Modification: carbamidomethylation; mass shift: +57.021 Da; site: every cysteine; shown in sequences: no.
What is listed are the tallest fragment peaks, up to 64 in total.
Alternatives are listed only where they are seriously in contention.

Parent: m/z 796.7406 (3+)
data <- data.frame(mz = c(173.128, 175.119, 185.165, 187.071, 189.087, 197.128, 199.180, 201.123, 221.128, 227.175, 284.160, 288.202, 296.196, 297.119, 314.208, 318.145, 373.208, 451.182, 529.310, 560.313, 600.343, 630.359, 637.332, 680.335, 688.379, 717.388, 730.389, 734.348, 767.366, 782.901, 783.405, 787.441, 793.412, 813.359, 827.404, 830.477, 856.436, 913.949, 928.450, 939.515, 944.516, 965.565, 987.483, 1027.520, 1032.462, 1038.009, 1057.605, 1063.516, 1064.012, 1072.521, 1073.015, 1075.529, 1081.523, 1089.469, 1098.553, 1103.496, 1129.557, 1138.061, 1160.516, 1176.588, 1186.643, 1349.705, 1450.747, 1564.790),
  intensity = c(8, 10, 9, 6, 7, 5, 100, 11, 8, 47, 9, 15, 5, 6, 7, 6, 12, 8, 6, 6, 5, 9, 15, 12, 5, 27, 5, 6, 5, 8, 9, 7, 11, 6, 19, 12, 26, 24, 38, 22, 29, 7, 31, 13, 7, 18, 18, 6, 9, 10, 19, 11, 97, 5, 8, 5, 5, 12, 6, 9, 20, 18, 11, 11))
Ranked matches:
- ILSTFDFNTYEINLSTRPEK	almost certain, 99%
Theoretical neutral mass: 2387.2009 Da; Share of listed intensity explained: 66%; Order not shown by the fragments: P18-K20
Marked peaks: 373.208 (y3), 529.310 (y4), 630.359 (y5), 717.388 (y6), 830.477 (y7), 944.516 (y8), 1057.605 (y9), 1186.643 (y10), 1349.705 (y11), 1450.747 (y12), 1564.790 (y13), 782.901 (y13++), 856.436 (y14++), 913.949 (y15++), 987.483 (y16++), 1038.009 (y17++), 1081.523 (y18++), 1138.061 (y19++), 227.175 (b2), 314.208 (b3), 1072.521 (y18-H2O++), 1073.015 (y18-NH3++), 1129.557 (y19-NH3++), 296.196 (b3-H2O), 199.180 (a2), 173.128 (int. LS-CO), 189.087 (int. ST), 201.123 (int. LS), 451.182 (int. STFD), 783.405 (y13++ isotope)

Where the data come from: Conditions of this sample: organism: Synechococcus; treatment: uninfected. The digest was prepared with trypsin. The mass spectrometer used was Q Exactive, with HCD as the fragmentation method.